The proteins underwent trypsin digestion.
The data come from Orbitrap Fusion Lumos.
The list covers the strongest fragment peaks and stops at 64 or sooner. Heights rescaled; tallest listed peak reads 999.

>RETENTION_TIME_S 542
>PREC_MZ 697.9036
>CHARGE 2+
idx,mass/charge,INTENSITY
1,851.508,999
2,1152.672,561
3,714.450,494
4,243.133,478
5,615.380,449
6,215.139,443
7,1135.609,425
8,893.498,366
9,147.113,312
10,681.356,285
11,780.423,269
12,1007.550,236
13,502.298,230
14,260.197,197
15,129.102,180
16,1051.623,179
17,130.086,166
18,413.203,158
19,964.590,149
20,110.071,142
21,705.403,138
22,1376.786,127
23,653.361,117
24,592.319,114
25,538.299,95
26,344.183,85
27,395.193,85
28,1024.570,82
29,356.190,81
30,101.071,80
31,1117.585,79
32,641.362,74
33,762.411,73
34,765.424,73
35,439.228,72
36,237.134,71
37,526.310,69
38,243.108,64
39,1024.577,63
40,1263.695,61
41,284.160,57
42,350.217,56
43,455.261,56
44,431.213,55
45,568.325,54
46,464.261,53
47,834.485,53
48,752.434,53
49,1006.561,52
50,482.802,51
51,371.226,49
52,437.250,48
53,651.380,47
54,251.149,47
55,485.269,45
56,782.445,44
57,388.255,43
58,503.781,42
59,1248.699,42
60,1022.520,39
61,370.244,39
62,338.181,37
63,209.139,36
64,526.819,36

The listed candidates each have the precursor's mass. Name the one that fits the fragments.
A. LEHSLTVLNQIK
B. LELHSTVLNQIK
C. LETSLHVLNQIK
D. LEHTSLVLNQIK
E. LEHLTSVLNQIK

LETSLHVLNQIK, choice C.

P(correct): 99%
Labelled peaks:
- immonium Q, 101.071
- immonium H, 110.071
- y1-H2O+, 129.102
- y1-NH3+, 130.086
- y1+, 147.113
- int(HV-CO), 209.139
- a2+, 215.139
- int(HV), 237.134
- int(NQ), 243.108
- b2+, 243.133
- int(LH), 251.149
- y2+, 260.197
- int(SLH), 338.181
- b3+, 344.183
- int(LHV), 350.217
- int(LNQ), 356.190
- y3-H2O+, 370.244
- y3-NH3+, 371.226
- y3+, 388.255
- b4-H2O+, 413.203
- b4+, 431.213
- int(SLHV), 437.250
- int(TSLH), 439.228
- int(VLNQ), 455.261
- int(HVLN), 464.261
- y8++, 482.802
- y4-NH3+, 485.269
- y4+, 502.298
- y10-NH3++, 568.325
- y5+, 615.380
- y11++, 641.362
- a6+, 653.361
- b6+, 681.356
- y6+, 714.450
- a7+, 752.434
- b7-H2O+, 762.411
- b7+, 780.423
- y7-NH3+, 834.485
- y7+, 851.508
- y8+, 964.590
- b9+, 1007.550
- y9+, 1051.623
- b10+, 1135.609
- y10+, 1152.672
- b11+, 1248.699
- y11-H2O+, 1263.695